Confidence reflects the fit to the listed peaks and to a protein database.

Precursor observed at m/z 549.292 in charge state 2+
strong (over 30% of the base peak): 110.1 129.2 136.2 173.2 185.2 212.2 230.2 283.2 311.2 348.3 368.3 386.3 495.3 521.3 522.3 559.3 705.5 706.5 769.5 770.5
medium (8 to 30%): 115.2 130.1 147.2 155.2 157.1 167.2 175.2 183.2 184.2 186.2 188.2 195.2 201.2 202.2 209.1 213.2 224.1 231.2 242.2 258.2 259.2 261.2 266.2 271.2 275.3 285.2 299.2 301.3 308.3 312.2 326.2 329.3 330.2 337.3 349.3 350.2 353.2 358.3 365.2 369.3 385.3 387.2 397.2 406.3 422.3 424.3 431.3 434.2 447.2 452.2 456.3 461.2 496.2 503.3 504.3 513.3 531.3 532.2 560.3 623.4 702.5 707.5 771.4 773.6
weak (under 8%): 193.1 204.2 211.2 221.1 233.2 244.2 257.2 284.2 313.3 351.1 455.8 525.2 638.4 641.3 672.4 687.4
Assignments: H immonium = 110.1 | b2 = 129.2 | y1 = 147.2 | a3 = 202.2 | b3-H2O = 212.2 | b3 = 230.2 | y2-H2O = 257.2 | y2 = 275.3 | a4 = 301.3 | b4-H2O = 311.2 | b4 = 329.3 | y3 = 422.3 | y4 = 559.3 | y4 isotope = 560.3 | y5 = 672.4 | y6 = 769.5 | y6 isotope = 770.5
Proposed peptide: GATVPLHM(ox)QK
Certainty: 99%
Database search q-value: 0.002; Protein match: Hexamerin 70b (Hex70b, Q6J4Q1); Position in protein: 312-321; Protein's organism: Apis mellifera

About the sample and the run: Source organism: Apis mellifera. The sample: material: hemocytes; extract: cell-surface tryptic shaving peptides. The digest was prepared with trypsin. The measurements used Orbitrap Exploris 240 as the mass spectrometer and HCD for fragmentation. Fragment tolerance: 0.5 m/z.